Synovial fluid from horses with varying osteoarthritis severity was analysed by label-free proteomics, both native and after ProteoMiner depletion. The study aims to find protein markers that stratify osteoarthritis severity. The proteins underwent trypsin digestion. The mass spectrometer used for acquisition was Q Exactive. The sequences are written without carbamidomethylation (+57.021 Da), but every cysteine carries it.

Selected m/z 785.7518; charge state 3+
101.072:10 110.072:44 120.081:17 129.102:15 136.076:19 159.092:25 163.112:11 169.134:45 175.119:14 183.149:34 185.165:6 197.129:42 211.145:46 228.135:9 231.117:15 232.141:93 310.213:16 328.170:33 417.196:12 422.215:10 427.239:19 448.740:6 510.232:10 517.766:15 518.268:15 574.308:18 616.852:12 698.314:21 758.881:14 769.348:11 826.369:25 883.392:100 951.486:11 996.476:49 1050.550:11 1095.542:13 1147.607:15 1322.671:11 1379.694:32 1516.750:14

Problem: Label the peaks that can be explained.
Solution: imm(H) at 110.072, imm(Y) at 136.076, imm(W) at 159.092, PV-CO internal at 169.134, y1 at 175.119, a2 at 183.149, PV internal at 197.129, b2 at 211.145, GGL internal at 228.135, VM internal at 231.117, y2 at 232.141, b3 at 310.213, PVM internal at 328.170, MVW internal at 417.196, PVMV internal at 427.239, y4 at 510.232, b11++ at 574.308, y6 at 698.314, y16++ at 758.881, y7 at 769.348, y8 at 826.369, y9 at 883.392, y10 at 996.476, y11 at 1095.542, b11 at 1147.607, y14 at 1322.671, y15 at 1379.694, y16 at 1516.750

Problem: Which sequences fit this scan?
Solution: LPVMVWIHGGGLVLGGASTYDGR
Estimated confidence: 99%
Next best: none